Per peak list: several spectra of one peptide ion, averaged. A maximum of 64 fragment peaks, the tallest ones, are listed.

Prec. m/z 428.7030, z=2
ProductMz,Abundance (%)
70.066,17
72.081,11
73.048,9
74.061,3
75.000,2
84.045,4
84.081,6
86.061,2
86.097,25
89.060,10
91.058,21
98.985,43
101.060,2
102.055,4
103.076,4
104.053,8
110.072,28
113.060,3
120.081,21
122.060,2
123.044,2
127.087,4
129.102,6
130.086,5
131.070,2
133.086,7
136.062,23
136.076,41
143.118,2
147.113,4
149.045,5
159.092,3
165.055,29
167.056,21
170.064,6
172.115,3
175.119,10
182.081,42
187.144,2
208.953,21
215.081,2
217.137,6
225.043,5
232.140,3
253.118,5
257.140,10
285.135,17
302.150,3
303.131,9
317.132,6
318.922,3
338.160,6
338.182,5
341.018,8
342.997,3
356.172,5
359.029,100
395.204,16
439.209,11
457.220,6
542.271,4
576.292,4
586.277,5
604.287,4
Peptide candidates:
  HFATFAY, near certain, 99%
Mods: none; Protein's organism: Escherichia coli; Residues the ladder does not order: H1-F2
Fragment ions: 182.081 y1 | 253.118 y2 | 285.135 b2 | 356.172 b3 | 457.220 b4 | 604.287 b5 | 439.209 b4-H2O | 586.277 b5-H2O | 257.140 a2 | 576.292 a5 | 74.061 T immonium | 110.072 H immonium | 120.081 F immonium | 136.076 Y immonium

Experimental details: The sample originates from Escherichia coli. Fragmentation was carried out by HCD.